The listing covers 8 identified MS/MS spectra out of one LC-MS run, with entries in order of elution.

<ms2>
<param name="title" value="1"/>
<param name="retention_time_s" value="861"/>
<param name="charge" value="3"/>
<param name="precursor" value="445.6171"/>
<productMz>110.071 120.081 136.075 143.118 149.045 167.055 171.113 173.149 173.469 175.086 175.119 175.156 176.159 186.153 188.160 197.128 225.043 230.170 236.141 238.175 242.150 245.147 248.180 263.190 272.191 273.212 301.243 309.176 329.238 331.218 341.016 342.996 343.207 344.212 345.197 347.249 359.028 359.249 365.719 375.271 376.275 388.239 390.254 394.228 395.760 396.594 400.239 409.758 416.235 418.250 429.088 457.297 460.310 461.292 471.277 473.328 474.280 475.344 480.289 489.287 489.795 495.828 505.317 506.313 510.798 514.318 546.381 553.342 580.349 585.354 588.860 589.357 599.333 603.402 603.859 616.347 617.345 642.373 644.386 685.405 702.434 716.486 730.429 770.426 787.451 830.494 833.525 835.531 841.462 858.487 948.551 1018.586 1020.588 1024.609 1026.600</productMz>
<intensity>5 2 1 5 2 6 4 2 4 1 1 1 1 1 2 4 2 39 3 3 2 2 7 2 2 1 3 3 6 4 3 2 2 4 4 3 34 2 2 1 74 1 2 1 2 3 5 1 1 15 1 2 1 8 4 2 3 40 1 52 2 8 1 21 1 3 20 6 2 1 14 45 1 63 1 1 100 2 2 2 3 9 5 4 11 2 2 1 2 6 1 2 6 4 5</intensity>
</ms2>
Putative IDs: {"(+229.16)-TSAQIGAVK(+229.16) as its M+2 isotope": "99%"}
Organism: Chaetomium thermophilum
Peak annotations:
mz,ion
143.118,internal IG-CO
171.113,internal IG
230.170,cleaved tag
238.175,y2++
242.150,internal QI
331.218,b1+
359.249,y1-NH3+
376.275,y1+
390.254,a2+
400.239,b2-H2O+
418.250,b2+
461.292,a3+
471.277,b3-H2O+
475.344,y2+
489.287,b3+
546.381,y3+
599.333,b4-H2O+
603.402,y4+
617.345,b4+
702.434,a5+
716.486,y5+
730.429,b5+
770.426,b6-NH3+
787.451,b6+
830.494,a7+
841.462,b7-NH3+
858.487,b7+

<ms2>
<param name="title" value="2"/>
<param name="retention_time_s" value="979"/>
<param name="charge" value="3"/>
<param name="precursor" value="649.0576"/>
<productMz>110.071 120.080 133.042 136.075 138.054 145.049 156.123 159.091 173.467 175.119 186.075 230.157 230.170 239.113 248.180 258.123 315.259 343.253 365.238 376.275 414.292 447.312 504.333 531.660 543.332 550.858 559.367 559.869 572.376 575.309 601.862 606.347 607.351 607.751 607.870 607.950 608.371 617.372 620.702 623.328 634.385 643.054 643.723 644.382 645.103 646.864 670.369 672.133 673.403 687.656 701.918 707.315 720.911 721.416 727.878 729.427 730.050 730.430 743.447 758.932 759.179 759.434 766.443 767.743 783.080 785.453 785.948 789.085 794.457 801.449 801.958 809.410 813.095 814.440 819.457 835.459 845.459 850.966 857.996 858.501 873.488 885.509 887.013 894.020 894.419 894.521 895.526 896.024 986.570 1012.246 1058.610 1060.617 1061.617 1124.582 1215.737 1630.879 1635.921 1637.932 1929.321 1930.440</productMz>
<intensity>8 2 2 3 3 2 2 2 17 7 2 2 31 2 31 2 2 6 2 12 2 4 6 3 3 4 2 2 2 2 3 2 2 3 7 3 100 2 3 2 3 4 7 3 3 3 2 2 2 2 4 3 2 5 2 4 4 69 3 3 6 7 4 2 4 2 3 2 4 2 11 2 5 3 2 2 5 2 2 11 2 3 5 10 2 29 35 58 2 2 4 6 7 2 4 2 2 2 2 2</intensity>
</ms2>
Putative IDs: {"(+229.16)-LAETVK(+229.16)DPEQK(+229.16)": "99%"}
Organism: Chaetomium thermophilum
Peak annotations:
mz,ion
230.170,cleaved tag
315.259,a1+
343.253,b1+
376.275,y1+
414.292,b2+
504.333,y2+
543.332,b3+
550.858,b6++
601.862,y6++
608.371,b7++
643.054,p-H2O+++
644.382,b4+
673.403,internal TVK(+229.16)D
701.918,y8++
721.416,b9++
730.430,y4+
743.447,b5+
766.443,y9++
785.453,b10++
785.948,b10++ 13C
801.958,y10++
845.459,y5+
1215.737,b7+

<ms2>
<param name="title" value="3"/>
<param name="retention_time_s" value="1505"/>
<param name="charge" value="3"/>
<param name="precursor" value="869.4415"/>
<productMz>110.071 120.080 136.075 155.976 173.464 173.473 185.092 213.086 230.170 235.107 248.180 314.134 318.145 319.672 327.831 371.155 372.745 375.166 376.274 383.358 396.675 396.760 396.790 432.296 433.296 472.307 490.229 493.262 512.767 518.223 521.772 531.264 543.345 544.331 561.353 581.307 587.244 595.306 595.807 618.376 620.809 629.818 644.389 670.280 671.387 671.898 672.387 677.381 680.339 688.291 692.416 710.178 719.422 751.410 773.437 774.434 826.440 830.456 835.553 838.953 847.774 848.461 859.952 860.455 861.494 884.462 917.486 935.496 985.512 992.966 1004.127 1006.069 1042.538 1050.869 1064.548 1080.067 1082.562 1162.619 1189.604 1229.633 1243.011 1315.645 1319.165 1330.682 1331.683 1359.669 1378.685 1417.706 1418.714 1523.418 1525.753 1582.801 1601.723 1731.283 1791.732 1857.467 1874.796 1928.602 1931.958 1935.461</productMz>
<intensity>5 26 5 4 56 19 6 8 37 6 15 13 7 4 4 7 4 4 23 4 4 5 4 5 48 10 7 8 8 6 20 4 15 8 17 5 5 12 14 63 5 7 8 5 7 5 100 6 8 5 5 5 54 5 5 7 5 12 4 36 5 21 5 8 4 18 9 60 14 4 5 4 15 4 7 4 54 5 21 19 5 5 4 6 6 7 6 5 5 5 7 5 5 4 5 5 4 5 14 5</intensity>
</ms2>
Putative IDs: {"K(+229.16)NAEPDTGFSTFFSETGQGK(+229.16)": "99%"}
Organism: Chaetomium thermophilum
Peak annotations:
mz,ion
120.080,immonium F
185.092,internal PD-CO
213.086,internal PD
230.170,cleaved tag
235.107,internal FS
314.134,internal PDT
371.155,internal PDTG
376.274,y1+
433.296,y2+
472.307,b2+
493.262,b7++
512.767,b8-H2O++
518.223,internal PDTGF
521.772,b8++
543.345,b3+
544.331,y3-NH3+
561.353,y3+
595.306,b9++
595.807,b9++ 13C
618.376,y4+
629.818,b10-H2O++
644.389,a4+
672.387,b4+
680.339,b11-H2O++
719.422,y5+
830.456,y6-H2O+
848.461,y6+
884.462,b6+
917.486,y7-H2O+
935.496,y7+
985.512,b7+
1042.538,b8+
1064.548,y8-H2O+
1082.562,y8+
1189.604,b9+
1229.633,y9+
1330.682,y10+
1331.683,y10+ 13C
1359.669,b11-H2O+
1417.706,y11+
1418.714,y11+ 13C

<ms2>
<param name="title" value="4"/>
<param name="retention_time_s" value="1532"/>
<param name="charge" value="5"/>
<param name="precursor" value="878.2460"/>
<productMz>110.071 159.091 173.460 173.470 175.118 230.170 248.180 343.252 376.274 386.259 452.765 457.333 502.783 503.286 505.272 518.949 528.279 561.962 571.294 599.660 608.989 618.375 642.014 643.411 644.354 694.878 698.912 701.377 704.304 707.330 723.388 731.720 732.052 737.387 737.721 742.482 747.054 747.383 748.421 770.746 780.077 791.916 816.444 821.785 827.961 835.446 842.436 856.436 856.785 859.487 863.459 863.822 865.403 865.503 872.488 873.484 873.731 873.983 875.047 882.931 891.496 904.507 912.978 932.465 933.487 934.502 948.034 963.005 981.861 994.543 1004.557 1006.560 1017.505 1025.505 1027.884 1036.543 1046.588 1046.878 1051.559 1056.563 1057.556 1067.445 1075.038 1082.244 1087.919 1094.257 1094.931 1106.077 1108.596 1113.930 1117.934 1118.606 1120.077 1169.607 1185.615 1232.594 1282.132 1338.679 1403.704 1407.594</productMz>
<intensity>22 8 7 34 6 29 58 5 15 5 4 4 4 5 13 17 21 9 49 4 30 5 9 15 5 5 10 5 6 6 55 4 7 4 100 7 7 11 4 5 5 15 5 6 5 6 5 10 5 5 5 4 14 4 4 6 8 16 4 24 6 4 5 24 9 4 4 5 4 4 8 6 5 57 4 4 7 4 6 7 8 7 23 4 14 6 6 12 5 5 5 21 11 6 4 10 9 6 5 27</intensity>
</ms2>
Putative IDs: {"(+229.16)-GTGFGVRPTANTGHELVD(-18.01)AFVWVK(+229.16)PGGESDGTSDTSAAR": "85%"}
Organism: Chaetomium thermophilum
Peak annotations:
mz,ion
110.071,immonium H
159.091,immonium W
175.118,y1+
230.170,cleaved tag
452.765,b7++
457.333,internal VK(+229.16)
505.272,y5+
528.279,b14+++
571.294,b15+++
608.989,b16+++
642.014,b17+++
643.411,internal WVK(+229.16)
644.354,b11++
694.878,b12++
704.304,y15++
707.330,y7+
723.388,b13++
742.482,internal VWVK(+229.16)
747.054,b20+++
747.383,b20+++ 13C
748.421,b6+
780.077,b21+++
791.916,b14++
856.436,b15++
865.403,y9+
882.931,y16++
912.978,b16++
932.465,y17++
1025.505,y18++
1075.038,y19++
1120.077,b20++
1169.607,b21++
1232.594,y22++
1282.132,y23++
1338.679,y24++
1407.594,y15+

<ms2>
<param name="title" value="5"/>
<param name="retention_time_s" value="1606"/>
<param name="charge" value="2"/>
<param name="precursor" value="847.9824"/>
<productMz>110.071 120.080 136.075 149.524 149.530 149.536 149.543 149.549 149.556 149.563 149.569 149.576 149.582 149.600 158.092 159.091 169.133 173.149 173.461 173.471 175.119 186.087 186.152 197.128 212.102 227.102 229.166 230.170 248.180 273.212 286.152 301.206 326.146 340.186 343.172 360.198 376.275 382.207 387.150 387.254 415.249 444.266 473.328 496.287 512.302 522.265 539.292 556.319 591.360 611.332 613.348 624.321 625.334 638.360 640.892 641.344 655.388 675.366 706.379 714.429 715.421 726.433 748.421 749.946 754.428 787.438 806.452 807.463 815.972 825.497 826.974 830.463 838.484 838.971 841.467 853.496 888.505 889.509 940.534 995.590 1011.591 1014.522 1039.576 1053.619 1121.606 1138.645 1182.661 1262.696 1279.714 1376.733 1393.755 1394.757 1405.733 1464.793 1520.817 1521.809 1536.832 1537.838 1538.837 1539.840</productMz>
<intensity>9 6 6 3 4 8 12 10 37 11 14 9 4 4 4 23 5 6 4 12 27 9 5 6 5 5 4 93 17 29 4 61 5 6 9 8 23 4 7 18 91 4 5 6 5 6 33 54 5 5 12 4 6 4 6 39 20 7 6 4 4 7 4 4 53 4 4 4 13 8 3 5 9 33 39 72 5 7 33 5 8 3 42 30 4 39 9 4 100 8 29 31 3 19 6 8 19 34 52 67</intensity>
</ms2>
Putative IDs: {"(+229.16)-ANPELVWVPVGQR as its M+1 isotope": "99%"}
Organism: Chaetomium thermophilum
Peak annotations:
mz,ion
158.092,y1-NH3+
159.091,immonium W
169.133,internal VP-CO
175.119,y1+
186.087,internal GQ
197.128,internal VP
212.102,internal NP
227.102,internal PE
230.170,cleaved tag
273.212,a1+
286.152,y2-NH3+
301.206,b1+
340.186,internal PEL
343.172,y3-NH3+
360.198,y3+
382.207,internal PVGQ
387.254,a2+
415.249,b2+
512.302,b3+
539.292,y5-NH3+
556.319,y5+
613.348,a4+
624.321,b4-NH3+
625.334,internal PELVW
638.360,y6-NH3+
641.344,b4+
655.388,y6+
726.433,a5+
754.428,b5+
825.497,a6+
838.484,p-H2O++
838.971,p-NH3++
841.467,y7+
853.496,b6+
940.534,y8+
1039.576,b7+
1053.619,y9+
1138.645,b8+
1182.661,y10+
1262.696,y11-NH3+
1279.714,y11+
1376.733,y12-NH3+
1393.755,y12+
1394.757,y12+ 13C

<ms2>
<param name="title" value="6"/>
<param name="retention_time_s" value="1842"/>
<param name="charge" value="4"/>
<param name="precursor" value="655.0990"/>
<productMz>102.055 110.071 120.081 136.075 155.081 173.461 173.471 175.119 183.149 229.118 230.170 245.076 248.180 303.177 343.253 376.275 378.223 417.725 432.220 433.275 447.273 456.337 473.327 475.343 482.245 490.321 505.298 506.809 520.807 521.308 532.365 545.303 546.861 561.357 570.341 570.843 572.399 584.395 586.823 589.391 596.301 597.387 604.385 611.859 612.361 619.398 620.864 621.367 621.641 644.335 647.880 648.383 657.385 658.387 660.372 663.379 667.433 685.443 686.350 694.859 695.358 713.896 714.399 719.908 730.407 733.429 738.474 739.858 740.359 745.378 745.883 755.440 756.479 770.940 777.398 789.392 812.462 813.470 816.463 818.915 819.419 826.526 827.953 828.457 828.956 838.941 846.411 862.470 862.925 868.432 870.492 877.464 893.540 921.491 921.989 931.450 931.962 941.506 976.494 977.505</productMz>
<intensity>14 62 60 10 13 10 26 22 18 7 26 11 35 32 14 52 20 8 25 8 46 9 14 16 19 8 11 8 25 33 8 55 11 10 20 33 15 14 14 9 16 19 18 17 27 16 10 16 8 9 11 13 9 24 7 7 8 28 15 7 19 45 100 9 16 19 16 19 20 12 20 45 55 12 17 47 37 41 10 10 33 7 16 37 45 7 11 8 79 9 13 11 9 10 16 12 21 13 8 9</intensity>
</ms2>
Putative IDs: {"(+229.16)-IIGATAHFVTADLDEGPIIEQR + a sodium ion in place of a proton (+21.982 Da) (site open)": "90%"}
Organism: Chaetomium thermophilum
Peak annotations:
mz,ion
102.055,immonium E
110.071,immonium H
120.081,immonium F
155.081,internal GP
175.119,y1+
229.118,internal DL
230.170,cleaved tag
303.177,y2+
343.253,b1+
378.223,y6++
432.220,y3+
447.273,b7++
456.337,b2+
482.245,y8++
520.807,b8++
521.308,b8++ 13C
545.303,y4+
570.341,b9++
584.395,b4+
596.301,y10++
611.859,b10-H2O++
620.864,b10++
658.387,y5+
667.433,b5-H2O+
685.443,b5+
713.896,b12++
738.474,b6-H2O+
739.858,y13++
740.359,y13++ 13C
755.440,y6+
756.479,b6+
789.392,y14++
812.462,y7+
827.953,b14++
862.925,y15++
893.540,b7+
931.450,y16++

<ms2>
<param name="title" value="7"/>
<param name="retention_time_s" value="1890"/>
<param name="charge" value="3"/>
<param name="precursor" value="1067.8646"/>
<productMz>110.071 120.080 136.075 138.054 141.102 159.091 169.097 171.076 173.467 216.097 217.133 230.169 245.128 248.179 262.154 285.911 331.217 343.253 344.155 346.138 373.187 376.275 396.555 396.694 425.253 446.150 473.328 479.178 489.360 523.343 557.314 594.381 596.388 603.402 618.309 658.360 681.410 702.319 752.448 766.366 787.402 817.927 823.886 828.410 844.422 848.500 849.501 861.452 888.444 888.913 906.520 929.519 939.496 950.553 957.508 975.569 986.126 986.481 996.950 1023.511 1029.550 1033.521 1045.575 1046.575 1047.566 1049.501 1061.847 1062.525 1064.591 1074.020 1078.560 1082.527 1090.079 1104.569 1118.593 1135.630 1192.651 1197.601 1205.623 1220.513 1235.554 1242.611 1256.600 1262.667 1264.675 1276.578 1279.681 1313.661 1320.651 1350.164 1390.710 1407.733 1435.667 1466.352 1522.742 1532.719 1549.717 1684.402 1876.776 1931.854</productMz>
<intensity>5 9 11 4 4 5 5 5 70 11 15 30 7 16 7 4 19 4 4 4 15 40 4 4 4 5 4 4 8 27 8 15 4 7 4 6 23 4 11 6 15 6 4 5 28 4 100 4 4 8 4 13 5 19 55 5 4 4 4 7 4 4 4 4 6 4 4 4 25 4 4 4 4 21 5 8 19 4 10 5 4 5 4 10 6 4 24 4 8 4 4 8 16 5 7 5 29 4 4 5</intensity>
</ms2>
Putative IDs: {"(+229.16)-TPETEGIFTDDNPFQSGANTPASAFK(+229.16) as its M+1 isotope": "99%"}
Organism: Chaetomium thermophilum
Peak annotations:
mz,ion
120.080,immonium F
141.102,internal PA-CO
169.097,internal PA
216.097,internal QS
217.133,internal PF-CO
230.169,cleaved tag
245.128,internal PF
331.217,b1+
344.155,internal QSGA
373.187,internal PFQ
376.275,y1+
425.253,y6++
446.150,internal TDDN
479.178,internal FTDD
523.343,y2+
557.314,b3+
594.381,y3+
658.360,b4+
681.410,y4+
752.448,y5+
787.402,b5+
817.927,y14-NH3++
844.422,b6+
849.501,y6+
939.496,b7-H2O+
950.553,y7+
957.508,b7+
1046.575,y8-H2O+
1047.566,y8-NH3+
1061.847,p-NH3+++
1064.591,y8+
1104.569,b8+
1118.593,y9-NH3+
1135.630,y9+
1192.651,y10+
1205.623,b9+
1279.681,y11+
1320.651,b10+
1390.710,y12-NH3+
1407.733,y12+
1435.667,b11+
1549.717,b12+

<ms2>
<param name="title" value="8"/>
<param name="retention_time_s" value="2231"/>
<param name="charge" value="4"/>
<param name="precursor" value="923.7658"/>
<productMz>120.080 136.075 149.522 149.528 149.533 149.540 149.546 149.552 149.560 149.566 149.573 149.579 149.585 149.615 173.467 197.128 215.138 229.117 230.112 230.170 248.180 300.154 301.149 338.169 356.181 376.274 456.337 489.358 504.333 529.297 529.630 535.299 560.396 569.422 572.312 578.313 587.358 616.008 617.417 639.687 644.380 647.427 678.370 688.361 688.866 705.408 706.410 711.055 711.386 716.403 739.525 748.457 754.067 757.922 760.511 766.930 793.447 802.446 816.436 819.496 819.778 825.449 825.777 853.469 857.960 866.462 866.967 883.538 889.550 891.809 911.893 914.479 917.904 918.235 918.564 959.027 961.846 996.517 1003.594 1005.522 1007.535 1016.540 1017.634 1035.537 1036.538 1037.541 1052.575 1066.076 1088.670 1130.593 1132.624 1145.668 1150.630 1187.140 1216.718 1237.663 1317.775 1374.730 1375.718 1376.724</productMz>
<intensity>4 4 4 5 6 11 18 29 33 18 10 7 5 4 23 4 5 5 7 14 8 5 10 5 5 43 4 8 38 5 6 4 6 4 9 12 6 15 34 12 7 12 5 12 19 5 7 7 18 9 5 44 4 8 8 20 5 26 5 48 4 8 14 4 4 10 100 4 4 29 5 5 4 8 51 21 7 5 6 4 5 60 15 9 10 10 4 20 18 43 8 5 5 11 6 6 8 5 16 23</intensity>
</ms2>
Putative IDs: {"(+229.16)-K(+229.16)INEMVNSGTAEIADVEITQAVVAMLQK(+229.16) as its M+2 isotope": "99%"}
Organism: Chaetomium thermophilum
Peak annotations:
mz,ion
197.128,internal IT-H2O
215.138,internal IT
229.117,internal VE
230.112,internal TQ
230.170,cleaved tag
300.154,internal IAD
301.149,internal VNS
376.274,y1+
504.333,y2+
587.358,b6++
617.417,y3+
644.380,b7++
716.403,b9++
748.457,y4+
757.922,b10-H2O++
766.930,b10++
793.447,b11-H2O++
802.446,b11++
819.496,y5+
857.960,b12-H2O++
866.967,b12++
918.564,y6+
959.027,b14++
1007.535,b15-H2O++
1016.540,b15++
1017.634,y7+
1066.076,b16++
1088.670,y8+
1130.593,b17++
1187.140,b18++
1216.718,y9+
1237.663,b19++
1317.775,y10+

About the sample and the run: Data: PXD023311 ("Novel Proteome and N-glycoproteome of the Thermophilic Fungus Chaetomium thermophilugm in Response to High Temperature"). Organism(s): Thermochaetoides thermophila. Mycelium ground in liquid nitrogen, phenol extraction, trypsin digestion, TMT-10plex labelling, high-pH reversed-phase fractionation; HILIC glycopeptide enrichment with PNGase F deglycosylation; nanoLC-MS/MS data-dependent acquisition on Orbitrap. Conditions of this sample: strain: CGMCC 3.17990; material: mycelium; medium: CCM medium; time: 3 days growth; temperature: 30, 50 and 55 °C mixed in one TMT set; fraction: 15. For digestion, trypsin was used. MS2 spectra: HCD, acquired on Q Exactive Plus.